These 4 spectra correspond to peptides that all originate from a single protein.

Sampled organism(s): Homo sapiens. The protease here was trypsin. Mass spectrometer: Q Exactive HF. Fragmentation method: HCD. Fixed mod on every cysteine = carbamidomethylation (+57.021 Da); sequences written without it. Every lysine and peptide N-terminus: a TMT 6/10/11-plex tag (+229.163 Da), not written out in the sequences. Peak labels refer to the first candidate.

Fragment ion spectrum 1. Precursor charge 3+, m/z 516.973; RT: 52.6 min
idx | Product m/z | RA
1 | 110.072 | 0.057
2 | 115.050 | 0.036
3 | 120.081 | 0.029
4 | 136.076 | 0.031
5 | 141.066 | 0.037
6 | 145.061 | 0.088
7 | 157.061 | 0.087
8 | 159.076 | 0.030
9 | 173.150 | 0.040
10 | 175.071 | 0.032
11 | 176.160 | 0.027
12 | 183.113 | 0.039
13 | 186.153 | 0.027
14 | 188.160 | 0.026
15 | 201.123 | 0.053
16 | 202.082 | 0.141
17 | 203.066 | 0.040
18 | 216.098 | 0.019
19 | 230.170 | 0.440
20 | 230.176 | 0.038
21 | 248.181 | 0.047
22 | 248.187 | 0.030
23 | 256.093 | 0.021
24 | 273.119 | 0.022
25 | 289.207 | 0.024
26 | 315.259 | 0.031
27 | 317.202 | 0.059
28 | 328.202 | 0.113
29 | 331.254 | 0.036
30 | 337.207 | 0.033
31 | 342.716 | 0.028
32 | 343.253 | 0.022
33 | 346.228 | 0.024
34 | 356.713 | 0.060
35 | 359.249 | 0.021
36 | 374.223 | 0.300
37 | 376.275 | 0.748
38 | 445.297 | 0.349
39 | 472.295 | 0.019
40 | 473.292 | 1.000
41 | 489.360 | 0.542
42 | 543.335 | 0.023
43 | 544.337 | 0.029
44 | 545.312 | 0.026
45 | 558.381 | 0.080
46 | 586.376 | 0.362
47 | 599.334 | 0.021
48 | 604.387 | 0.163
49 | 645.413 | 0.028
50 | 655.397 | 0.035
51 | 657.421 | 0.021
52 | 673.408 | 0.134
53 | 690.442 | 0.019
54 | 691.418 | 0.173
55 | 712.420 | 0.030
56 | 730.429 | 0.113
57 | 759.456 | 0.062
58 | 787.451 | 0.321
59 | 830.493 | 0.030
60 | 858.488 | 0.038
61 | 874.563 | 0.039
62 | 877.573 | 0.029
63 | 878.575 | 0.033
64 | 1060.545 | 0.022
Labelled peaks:
376.275,y1 +K
489.360,y2 +L
604.387,y3 +D
691.418,y4 +S
317.202,b1 +S
374.223,b2 +G
473.292,b3 +V
586.376,b4 +I
673.408,b5 +S
730.429,b6 +G
787.451,b7 +G
858.488,b8 +A
1060.545,b10 +SD
359.249,y1-NH3
337.207,y4-H2O++
655.397,b5-H2O
712.420,b6-H2O
289.207,a1
346.228,a2
445.297,a3
558.381,a4
645.413,a5
759.456,a7
830.493,a8
115.050,internal GG
141.066,internal AS-H2O
145.061,internal SG
159.076,internal AS
175.071,internal SD-CO
183.113,internal IS-H2O
201.123,internal IS
202.082,internal SGG
203.066,internal SD
216.098,internal GAS
273.119,internal SGGA
230.170,whole tag
Possible identities:
- SGVISGGASDLK [high, 99%]

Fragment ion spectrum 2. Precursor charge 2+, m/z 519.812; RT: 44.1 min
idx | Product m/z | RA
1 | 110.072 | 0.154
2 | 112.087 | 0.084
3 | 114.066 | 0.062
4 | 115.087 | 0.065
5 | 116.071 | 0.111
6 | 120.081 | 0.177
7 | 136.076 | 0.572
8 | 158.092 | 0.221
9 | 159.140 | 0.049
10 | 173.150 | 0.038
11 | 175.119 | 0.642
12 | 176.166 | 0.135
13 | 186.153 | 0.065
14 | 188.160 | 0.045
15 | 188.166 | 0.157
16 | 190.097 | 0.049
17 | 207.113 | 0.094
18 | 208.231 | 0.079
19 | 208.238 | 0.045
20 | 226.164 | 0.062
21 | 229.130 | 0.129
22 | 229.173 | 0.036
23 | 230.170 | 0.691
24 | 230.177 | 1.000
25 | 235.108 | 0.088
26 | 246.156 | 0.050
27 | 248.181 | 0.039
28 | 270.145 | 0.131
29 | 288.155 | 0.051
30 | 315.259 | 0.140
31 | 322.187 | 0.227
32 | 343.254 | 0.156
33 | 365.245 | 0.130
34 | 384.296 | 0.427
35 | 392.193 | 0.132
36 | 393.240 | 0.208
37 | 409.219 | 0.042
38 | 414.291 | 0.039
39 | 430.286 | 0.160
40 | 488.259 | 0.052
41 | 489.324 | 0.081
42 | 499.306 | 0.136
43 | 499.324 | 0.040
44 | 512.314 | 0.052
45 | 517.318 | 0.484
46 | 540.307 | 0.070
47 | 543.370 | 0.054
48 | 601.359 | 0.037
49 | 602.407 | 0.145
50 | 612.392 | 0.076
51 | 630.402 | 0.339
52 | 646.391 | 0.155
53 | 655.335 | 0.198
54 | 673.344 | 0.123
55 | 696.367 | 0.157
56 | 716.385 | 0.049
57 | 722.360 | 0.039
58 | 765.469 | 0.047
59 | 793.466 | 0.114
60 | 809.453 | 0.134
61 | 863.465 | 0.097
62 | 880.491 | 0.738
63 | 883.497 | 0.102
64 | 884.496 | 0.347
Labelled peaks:
175.119,y1 +R
246.156,y2 +A
409.219,y3 +Y
696.367,y6 +SSI
343.254,b1 +I
430.286,b2 +S
517.318,b3 +S
630.402,b4 +I
793.466,b5 +Y
158.092,y1-NH3
229.130,y2-NH3
392.193,y3-NH3
499.306,b3-H2O
612.392,b4-H2O
315.259,a1
489.324,a3
602.407,a4
765.469,a5
270.145,internal SSI-H2O
288.155,internal SSI
112.087,imm R-NH3
136.076,imm Y
230.170,whole tag
Possible identities:
- ISSIYAR [high, 99%]

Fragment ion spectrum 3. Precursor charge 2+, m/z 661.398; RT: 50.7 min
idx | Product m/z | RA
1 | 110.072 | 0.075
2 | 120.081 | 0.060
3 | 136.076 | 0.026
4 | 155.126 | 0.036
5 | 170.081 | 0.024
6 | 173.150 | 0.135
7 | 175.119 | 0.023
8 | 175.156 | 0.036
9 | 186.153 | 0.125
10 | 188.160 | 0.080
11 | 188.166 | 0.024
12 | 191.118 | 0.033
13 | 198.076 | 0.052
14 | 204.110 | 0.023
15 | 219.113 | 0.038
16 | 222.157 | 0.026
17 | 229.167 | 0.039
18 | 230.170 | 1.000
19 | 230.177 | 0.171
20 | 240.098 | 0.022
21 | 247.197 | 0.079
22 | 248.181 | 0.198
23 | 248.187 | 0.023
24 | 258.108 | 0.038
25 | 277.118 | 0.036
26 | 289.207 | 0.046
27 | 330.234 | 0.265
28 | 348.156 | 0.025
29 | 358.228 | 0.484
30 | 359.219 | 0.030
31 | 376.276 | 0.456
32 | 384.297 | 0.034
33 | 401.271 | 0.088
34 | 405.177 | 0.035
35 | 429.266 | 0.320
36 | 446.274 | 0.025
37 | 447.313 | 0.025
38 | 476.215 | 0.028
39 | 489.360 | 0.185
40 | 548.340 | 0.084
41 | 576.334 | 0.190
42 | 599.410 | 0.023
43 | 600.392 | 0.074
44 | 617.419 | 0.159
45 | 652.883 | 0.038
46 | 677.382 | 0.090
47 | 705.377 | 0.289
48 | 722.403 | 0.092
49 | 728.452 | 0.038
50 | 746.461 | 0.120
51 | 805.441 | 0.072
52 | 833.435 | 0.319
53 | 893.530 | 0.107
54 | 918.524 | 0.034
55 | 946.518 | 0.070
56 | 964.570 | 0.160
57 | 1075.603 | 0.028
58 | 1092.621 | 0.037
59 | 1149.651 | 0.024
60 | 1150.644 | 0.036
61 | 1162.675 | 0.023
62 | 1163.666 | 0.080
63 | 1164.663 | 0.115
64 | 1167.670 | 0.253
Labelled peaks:
376.276,y1 +K
489.360,y2 +I
617.419,y3 +Q
746.461,y4 +E
893.530,y5 +F
964.570,y6 +A
358.228,b1 +Q
429.266,b2 +A
576.334,b3 +F
705.377,b4 +E
833.435,b5 +Q
946.518,b6 +I
599.410,y3-H2O
600.392,y3-NH3
728.452,y4-H2O
330.234,a1
401.271,a2
548.340,a3
677.382,a4
805.441,a5
918.524,a6
652.883,parent-NH3++
191.118,internal AF-CO
219.113,internal AF
240.098,internal EQ-H2O
258.108,internal EQ
277.118,internal FE
348.156,internal AFE
405.177,internal FEQ
476.215,internal AFEQ
120.081,imm F
230.170,whole tag
Possible identities:
- QAFEQIK [high, 99%]

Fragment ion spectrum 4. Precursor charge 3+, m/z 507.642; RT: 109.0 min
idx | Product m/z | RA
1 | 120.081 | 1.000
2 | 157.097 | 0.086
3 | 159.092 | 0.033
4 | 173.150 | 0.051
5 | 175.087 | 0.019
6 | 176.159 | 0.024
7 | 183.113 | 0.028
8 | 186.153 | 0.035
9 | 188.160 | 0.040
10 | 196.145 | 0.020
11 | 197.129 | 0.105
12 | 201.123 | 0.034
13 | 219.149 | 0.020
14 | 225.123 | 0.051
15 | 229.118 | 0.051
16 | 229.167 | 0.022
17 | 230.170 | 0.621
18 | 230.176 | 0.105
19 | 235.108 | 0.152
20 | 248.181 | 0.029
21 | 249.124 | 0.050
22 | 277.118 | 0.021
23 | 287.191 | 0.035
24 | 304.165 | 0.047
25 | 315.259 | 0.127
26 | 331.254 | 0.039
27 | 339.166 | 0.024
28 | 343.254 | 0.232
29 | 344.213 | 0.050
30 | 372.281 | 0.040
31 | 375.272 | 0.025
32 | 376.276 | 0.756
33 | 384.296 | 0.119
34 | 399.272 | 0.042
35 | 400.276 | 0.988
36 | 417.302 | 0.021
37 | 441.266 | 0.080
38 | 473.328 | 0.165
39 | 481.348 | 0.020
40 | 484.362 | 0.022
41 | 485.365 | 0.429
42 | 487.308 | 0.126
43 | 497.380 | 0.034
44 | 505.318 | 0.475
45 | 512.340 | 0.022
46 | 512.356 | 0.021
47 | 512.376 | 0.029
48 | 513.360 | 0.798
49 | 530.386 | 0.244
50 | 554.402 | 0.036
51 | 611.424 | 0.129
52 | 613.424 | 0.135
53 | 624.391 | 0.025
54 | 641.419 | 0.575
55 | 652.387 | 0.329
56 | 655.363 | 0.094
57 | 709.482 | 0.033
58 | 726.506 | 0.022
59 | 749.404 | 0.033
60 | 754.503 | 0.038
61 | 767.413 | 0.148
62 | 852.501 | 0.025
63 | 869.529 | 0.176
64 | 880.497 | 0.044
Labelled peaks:
376.276,y1 +K
505.318,y2 +E
652.387,y3 +F
767.413,y4 +D
880.497,y5 +L
343.254,b1 +L
400.276,b2 +G
513.360,b3 +I
641.419,b4 +Q
754.503,b5 +L
869.529,b6 +D
487.308,y2-H2O
749.404,y4-H2O
624.391,b4-NH3
852.501,b6-NH3
315.259,a1
372.281,a2
485.365,a3
613.424,a4
726.506,a5
201.123,internal LD-CO
229.118,internal LD
249.124,internal FE-CO
277.118,internal FE
120.081,imm F
230.170,whole tag
Possible identities:
- LGIQLDFEK [high, 99%]

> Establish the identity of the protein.
Structural maintenance of chromosomes protein 1A (SMC1A, Q14683).

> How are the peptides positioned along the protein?
SGVISGGASDLK (649-660), LGIQLDFEK (817-825), ISSIYAR (969-975), QAFEQIK (1057-1063).

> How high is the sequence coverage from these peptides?
3%, that is 35 of 1233 residues.